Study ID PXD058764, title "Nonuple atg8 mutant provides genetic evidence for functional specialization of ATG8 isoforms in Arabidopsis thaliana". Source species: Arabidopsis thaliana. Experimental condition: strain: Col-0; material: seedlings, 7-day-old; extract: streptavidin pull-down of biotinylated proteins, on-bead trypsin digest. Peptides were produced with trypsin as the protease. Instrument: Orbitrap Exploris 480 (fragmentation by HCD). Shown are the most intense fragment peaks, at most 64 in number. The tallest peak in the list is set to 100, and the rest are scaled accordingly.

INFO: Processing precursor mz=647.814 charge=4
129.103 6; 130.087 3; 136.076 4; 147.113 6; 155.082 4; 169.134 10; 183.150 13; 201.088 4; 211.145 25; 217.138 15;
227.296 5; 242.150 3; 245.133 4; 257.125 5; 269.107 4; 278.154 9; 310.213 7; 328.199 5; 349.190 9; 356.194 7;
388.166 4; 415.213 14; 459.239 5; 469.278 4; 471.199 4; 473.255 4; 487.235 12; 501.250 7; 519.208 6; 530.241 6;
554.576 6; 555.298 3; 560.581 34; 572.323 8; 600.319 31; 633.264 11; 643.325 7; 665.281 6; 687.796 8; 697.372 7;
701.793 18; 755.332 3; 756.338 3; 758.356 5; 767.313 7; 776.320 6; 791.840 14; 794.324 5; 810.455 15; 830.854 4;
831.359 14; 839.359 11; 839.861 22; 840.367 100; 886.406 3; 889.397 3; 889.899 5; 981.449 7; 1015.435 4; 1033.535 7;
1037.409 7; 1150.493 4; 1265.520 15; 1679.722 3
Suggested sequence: IMGAAGVPLVP[Oxidation]GYHGHEQDIDHMK
Confidence: 65%
Competing matches: IMGAAGVPLVPGYHGH[Oxidation]EQDIDHMK 20%; IMGAAGVPLVPGYH[Oxidation]GHEQDIDHMK 15%
The doubt is over which residue is modified.
Annotated peaks for the leading candidate:
129.103 6 y1-H2O; 130.087 3 y1-NH3; 136.076 4 immonium Y; 147.113 6 y1; 155.082 4 none; 169.134 10 none; 183.150 13 internal-PL-CO; 201.088 4 none; 211.145 25 internal-PL; 217.138 15 a2;
227.296 5 none; 242.150 3 none; 245.133 4 b2; 257.125 5 internal-GAAG; 269.107 4 internal-HM; 278.154 9 y2; 310.213 7 internal-VPL; 328.199 5 none; 349.190 9 none; 356.194 7 none;
388.166 4 none; 415.213 14 y3; 459.239 5 none; 469.278 4 none; 471.199 4 internal-P[Oxidation]GYH; 473.255 4 a6; 487.235 12 none; 501.250 7 b6; 519.208 6 none; 530.241 6 y4;
554.576 6 none; 555.298 3 none; 560.581 34 y14³⁺; 572.323 8 a7; 600.319 31 b7; 633.264 11 none; 643.325 7 y5; 665.281 6 y11-NH3²⁺; 687.796 8 none; 697.372 7 b8;
701.793 18 none; 755.332 3 y12²⁺; 756.338 3 none; 758.356 5 y6; 767.313 7 none; 776.320 6 none; 791.840 14 none; 794.324 5 none; 810.455 15 b9; 830.854 4 none;
831.359 14 y14-H2O²⁺; 839.359 11 none; 839.861 22 none; 840.367 100 y14²⁺; 886.406 3 y7; 889.397 3 none; 889.899 5 y15²⁺; 981.449 7 none; 1015.435 4 none; 1033.535 7 none;
1037.409 7 none; 1150.493 4 none; 1265.520 15 none; 1679.722 3 y14